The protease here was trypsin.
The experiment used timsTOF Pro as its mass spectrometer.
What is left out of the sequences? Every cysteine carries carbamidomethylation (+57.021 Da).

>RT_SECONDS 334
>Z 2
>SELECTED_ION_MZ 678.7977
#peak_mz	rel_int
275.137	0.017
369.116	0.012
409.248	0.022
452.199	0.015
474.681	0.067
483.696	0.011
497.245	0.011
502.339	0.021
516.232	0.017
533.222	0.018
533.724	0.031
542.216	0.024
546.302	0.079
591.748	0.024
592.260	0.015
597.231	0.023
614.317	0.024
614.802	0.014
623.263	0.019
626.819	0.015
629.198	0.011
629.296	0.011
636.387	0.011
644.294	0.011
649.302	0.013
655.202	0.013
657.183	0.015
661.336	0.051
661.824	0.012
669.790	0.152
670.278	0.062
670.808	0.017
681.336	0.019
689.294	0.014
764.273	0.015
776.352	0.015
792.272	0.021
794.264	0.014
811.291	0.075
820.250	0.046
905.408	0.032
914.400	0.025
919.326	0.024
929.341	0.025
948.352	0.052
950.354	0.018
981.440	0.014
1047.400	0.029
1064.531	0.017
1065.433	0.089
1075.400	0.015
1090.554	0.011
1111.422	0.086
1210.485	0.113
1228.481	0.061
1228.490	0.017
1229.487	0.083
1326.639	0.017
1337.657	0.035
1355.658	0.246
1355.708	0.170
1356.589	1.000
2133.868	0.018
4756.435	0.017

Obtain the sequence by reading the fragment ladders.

The precursor is at m/z 678.7977, its charge is 2+, and its neutral mass is 1355.581 Da.

y fragments, read from the C-terminus, starting with one water and one proton (19.018):
y? 409.248: +390.230 = a gap, not read here
y? 546.302: +137.054 = H
y? 661.336: +115.034 = D
y? 776.352: +115.016 = D
y? 905.408: +129.056 = E
y? 1065.433: +160.025 = C(+57.02)
y? 1228.490: +163.057 = Y
Last y -> MH+ (whole peptide): 128.10 = K

b series | from N-terminus | start H+ (1.007):
b? 452.199: +451.192 = a gap, not read here
b? 811.291: +359.092 = a gap, not read here
b? 948.352: +137.061 = H
b? 1111.422: +163.070 = Y
b? 1210.485: +99.063 = V
Last b ion to MH+ minus water: 128.09 = K

Match = KYCEDDHYVK, mass (calc.) = 1355.582 Da.

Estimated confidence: 99%
Fragment annotation: 275.137 b2-NH3 | 409.248 y3 | 452.199 b3 | 474.681 b7(2+) | 533.222 y8(2+) | 546.302 y4 | 597.231 b9-NH3(2+) | 644.294 y5-NH3 | 661.336 y5 | 669.790 p-H2O(2+) | 670.278 p-NH3(2+) | 776.352 y6 | 794.264 b6-NH3 | 811.291 b6 | 905.408 y7 | 948.352 b7 | 1047.400 y8-H2O | 1065.433 y8 | 1111.422 b8 | 1210.485 b9 | 1228.490 y9 | 1356.589 p